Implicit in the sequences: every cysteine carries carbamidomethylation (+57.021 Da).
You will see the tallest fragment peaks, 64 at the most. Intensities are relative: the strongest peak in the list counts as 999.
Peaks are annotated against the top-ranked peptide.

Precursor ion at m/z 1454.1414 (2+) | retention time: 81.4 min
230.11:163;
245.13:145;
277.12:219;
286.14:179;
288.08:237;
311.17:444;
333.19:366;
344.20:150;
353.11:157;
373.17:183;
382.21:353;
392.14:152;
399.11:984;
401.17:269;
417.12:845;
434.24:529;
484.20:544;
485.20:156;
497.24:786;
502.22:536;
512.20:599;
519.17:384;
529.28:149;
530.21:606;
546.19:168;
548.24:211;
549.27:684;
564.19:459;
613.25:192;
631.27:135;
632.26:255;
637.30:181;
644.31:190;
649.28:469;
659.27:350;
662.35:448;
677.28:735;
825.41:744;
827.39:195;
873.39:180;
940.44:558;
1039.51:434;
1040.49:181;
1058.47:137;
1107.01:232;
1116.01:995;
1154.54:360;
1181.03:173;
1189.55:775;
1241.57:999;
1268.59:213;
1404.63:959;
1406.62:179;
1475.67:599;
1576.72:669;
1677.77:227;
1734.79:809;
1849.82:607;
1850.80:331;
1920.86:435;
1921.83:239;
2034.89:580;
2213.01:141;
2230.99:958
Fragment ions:
y2: 333.19
y3: 434.24
y4: 549.27
y5: 662.35
y6: 825.41
y7: 940.44
y8: 1039.51
y9: 1154.54
y10: 1241.57
y11: 1404.63
y12: 1475.67
y13: 1576.72
y14: 1677.77
y15: 1734.79
y16: 1849.82
y17: 1920.86
y18: 2034.89
y20^2+: 1116.01
y21^2+: 1189.55
b4: 417.12
b5: 530.21
b6: 677.28
b8: 873.39
b10: 1058.47
y20-18: 2213.01
y20-18^2+: 1107.01
y21-17^2+: 1181.03
b4-18: 399.11
b5-18: 512.20
b6-18: 659.27
a5: 502.22
a6: 649.28
FP internal: 245.13
GDI internal: 286.14
DGD internal: 288.08
PVN internal: 311.17
FPV internal: 344.20
PVNA internal: 382.21
DGDI internal: 401.17
PVNAD internal: 497.24
Peptide matches:
1. EDGDIFPVNADGTTAYSDVDYLDTWK [0.99]
PTMs: none
Elemental formula: C129H183N29O48
Calculated monoisotopic mass: 2906.2770 Da
Error: -3.0 ppm
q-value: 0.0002
Protein: NADP-dependent oxidoreductase domain-containing protein (PSYICH_LOCUS6027, A0A9P0CJZ4)
Location: 120-145
Residues the ladder does not order: E1-D4, P7-V8, W25-K26

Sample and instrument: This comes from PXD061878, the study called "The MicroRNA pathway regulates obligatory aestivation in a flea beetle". This sample is of Psylliodes chrysocephalus origin. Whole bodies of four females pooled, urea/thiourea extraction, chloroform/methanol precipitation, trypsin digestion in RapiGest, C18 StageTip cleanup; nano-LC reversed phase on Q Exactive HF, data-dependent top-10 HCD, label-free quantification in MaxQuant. Sample conditions: material: whole body, adult females (pool of 4). Digestion protease: trypsin. Which fragmentation method? HCD.